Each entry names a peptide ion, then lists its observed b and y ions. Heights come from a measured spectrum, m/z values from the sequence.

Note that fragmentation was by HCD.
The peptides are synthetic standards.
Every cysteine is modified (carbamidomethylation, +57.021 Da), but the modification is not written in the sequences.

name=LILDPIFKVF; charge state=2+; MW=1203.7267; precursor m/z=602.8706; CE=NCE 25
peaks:
pic 166.086 intensité 14 [y(1)];
pic 227.175 intensité 100 [b(2)];
pic 265.155 intensité 7 [y(2)];
pic 340.259 intensité 13 [b(3)];
pic 375.731 intensité 39 [y(6)(2+)];
pic 393.250 intensité 12 [y(3)];
pic 455.286 intensité 37 [b(4)];
pic 470.797 intensité 5 [b(8)(2+)];
pic 489.787 intensité 11 [y(8)(2+)];
pic 520.331 intensité 4 [b(9)(2+)];
pic 540.318 intensité 10 [y(4)];
pic 653.402 intensité 3 [y(5)];
pic 665.423 intensité 5 [b(6)];
pic 750.455 intensité 95 [y(6)];
pic 812.492 intensité 9 [b(7)];
pic 865.482 intensité 46 [y(7)];
pic 940.587 intensité 9 [b(8)];
pic 978.566 intensité 92 [y(8)];
pic 1039.655 intensité 14 [b(9)];
pic 1091.650 intensité 6 [y(9)]
$$$$

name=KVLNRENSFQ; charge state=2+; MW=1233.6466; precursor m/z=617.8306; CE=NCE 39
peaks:
pic 147.076 intensité 100 [y(1)];
pic 228.171 intensité 10 [b(2)];
pic 294.145 intensité 17 [y(2)];
pic 341.255 intensité 5 [b(3)];
pic 370.724 intensité 2 [b(6)(2+)];
pic 427.746 intensité 3 [b(7)(2+)];
pic 471.262 intensité 10 [b(8)(2+)];
pic 544.796 intensité 5 [b(9)(2+)];
pic 611.399 intensité 5 [b(5)];
pic 740.441 intensité 3 [b(6)];
pic 780.363 intensité 7 [y(6)];
pic 854.484 intensité 8 [b(7)];
pic 894.406 intensité 24 [y(7)];
pic 941.516 intensité 8 [b(8)];
pic 1007.490 intensité 85 [y(8)];
pic 1088.585 intensité 8 [b(9)];
pic 1106.559 intensité 39 [y(9)]
$$$$

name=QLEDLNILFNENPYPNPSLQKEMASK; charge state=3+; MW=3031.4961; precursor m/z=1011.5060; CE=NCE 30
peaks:
pic 147.113 intensité 4 [y(1)];
pic 234.145 intensité 12 [y(2)];
pic 242.150 intensité 23 [b(2)];
pic 305.182 intensité 15 [y(3)];
pic 371.193 intensité 11 [b(3)];
pic 436.222 intensité 12 [y(4)];
pic 486.219 intensité 13 [b(4)];
pic 559.797 intensité 25 [y(10)(2+)];
pic 565.265 intensité 13 [y(5)];
pic 599.304 intensité 4 [b(5)];
pic 616.819 intensité 6 [y(11)(2+)];
pic 665.345 intensité 65 [y(12)(2+)];
pic 693.360 intensité 15 [y(6)];
pic 713.346 intensité 9 [b(6)];
pic 746.877 intensité 5 [y(13)(2+)];
pic 795.403 intensité 24 [y(14)(2+)];
pic 821.419 intensité 19 [y(7)];
pic 826.430 intensité 14 [b(7)];
pic 852.425 intensité 13 [y(15)(2+)];
pic 934.503 intensité 11 [y(8)];
pic 939.515 intensité 5 [b(8)];
pic 973.967 intensité 6 [y(17)(2+)];
pic 1021.535 intensité 4 [y(9)];
pic 1047.502 intensité 24 [y(18)(2+)];
pic 1104.044 intensité 32 [y(19)(2+)];
pic 1118.587 intensité 51 [y(10)];
pic 1160.586 intensité 10 [y(20)(2+)];
pic 1217.607 intensité 10 [y(21)(2+)];
pic 1329.683 intensité 100 [y(12)];
pic 1331.663 intensité 29 [y(23)(2+)];
pic 1396.184 intensité 6 [y(24)(2+)];
pic 1492.746 intensité 6 [y(13)];
pic 1589.799 intensité 19 [y(14)]
$$$$

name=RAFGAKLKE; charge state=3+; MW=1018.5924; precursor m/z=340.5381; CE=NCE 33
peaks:
pic 148.060 intensité 36 [y(1)];
pic 228.146 intensité 91 [b(2)];
pic 259.171 intensité 3 [y(4)(2+)];
pic 276.155 intensité 42 [y(2)];
pic 294.689 intensité 4 [y(5)(2+)];
pic 323.200 intensité 3 [y(6)(2+)];
pic 372.729 intensité 16 [b(7)(2+)];
pic 375.214 intensité 39 [b(3)];
pic 389.239 intensité 21 [y(3)];
pic 432.235 intensité 100 [b(4)];
pic 503.272 intensité 49 [b(5)];
pic 517.334 intensité 14 [y(4)];
pic 631.367 intensité 45 [b(6)];
pic 744.452 intensité 8 [b(7)]
$$$$

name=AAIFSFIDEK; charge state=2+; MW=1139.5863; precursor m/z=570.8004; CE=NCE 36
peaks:
pic 143.081 intensité 28 [b(2)];
pic 147.113 intensité 17 [y(1)];
pic 256.166 intensité 28 [b(3)];
pic 276.155 intensité 49 [y(2)];
pic 391.182 intensité 58 [y(3)];
pic 504.266 intensité 33 [y(4)];
pic 651.335 intensité 29 [y(5)];
pic 738.367 intensité 91 [y(6)];
pic 885.435 intensité 100 [y(7)];
pic 998.519 intensité 15 [y(8)];
pic 1069.556 intensité 3 [y(9)]
$$$$

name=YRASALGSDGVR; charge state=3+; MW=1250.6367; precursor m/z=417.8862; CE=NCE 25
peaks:
pic 175.119 intensité 5 [y(1)];
pic 223.622 intensité 1 [y(4)(2+)];
pic 267.138 intensité 6 [y(5)(2+)];
pic 274.187 intensité 2 [y(2)];
pic 275.143 intensité 2 [b(5)(2+)];
pic 295.648 intensité 3 [y(6)(2+)];
pic 320.172 intensité 1 [b(2)];
pic 331.209 intensité 33 [y(3)];
pic 331.685 intensité 3 [b(6)(2+)];
pic 352.190 intensité 3 [y(7)(2+)];
pic 391.209 intensité 1 [b(3)];
pic 446.236 intensité 30 [y(4)];
pic 478.241 intensité 6 [b(4)];
pic 533.268 intensité 22 [y(5)];
pic 549.278 intensité 100 [b(5)];
pic 590.289 intensité 83 [y(6)];
pic 662.362 intensité 23 [b(6)];
pic 703.373 intensité 3 [y(7)];
pic 719.383 intensité 12 [b(7)]
$$$$